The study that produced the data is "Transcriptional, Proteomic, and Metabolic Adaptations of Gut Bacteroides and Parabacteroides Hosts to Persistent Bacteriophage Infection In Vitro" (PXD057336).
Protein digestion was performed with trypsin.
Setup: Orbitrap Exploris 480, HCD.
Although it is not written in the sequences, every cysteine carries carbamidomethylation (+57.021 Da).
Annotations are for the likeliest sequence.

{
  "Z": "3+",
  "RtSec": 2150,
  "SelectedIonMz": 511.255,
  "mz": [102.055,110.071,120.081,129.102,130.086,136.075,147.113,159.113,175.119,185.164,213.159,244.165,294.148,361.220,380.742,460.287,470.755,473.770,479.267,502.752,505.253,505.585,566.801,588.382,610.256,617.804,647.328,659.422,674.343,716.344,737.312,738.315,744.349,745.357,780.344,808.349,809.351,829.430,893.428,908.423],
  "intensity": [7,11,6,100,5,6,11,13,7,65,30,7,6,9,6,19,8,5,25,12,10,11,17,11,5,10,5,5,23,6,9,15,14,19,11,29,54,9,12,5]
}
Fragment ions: 102.055 is immonium E; 175.119 is y_1+; 361.220 is y_3+; 380.742 is y_7++; 460.287 is y_4+; 473.770 is y_9++; 505.253 is prec-H2O+++; 505.585 is prec-NH3+++; 566.801 is y_11++; 588.382 is y_5+; 659.422 is y_6+
Best candidate: (-17.03)-QCKGEGETAKVSVR - 99%
PTMs: cyclisation to pyroglutamate on the N-terminus | Molecular formula: C62H106N20O23S | Share of listed intensity explained: 17% | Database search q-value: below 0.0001 | Measured neutral mass: 1530.743 Da